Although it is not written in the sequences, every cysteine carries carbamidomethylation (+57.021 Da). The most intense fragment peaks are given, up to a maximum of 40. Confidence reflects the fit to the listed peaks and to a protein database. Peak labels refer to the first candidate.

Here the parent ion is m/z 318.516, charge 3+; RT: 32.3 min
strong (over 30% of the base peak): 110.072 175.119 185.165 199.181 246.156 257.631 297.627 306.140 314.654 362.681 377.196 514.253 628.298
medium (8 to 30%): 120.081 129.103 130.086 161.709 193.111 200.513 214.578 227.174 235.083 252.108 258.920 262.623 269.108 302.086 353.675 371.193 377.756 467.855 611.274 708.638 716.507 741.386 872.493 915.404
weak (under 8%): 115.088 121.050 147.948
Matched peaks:
mz,ion
175.119,y1 +R
246.156,y2 +A
377.196,y3 +M
514.253,y4 +H
257.631,y4(2+)
628.298,y5 +N
314.654,y5(2+)
741.386,y6 +L
371.193,y6(2+)
611.274,y5-NH3
306.140,y5-NH3(2+)
362.681,y6-NH3(2+)
185.165,a2
199.181,int(IL-CO)
227.174,int(IL)
252.108,int(NH)
269.108,int(HM)
110.072,immonium H
Top hit: VILNHMAR (near certain, 99%)
Molecular formula: C41H72N14O10S; Calculated monoisotopic mass: 952.5277 Da; Explained intensity: 75%; From protein: Zinc finger protein 277 (ZNF277, Q9NRM2); Protein positions: 188-195; Taxon: Homo sapiens; Neutral mass: 952.526 Da

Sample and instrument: Taxon: Homo sapiens. Fragmented by HCD.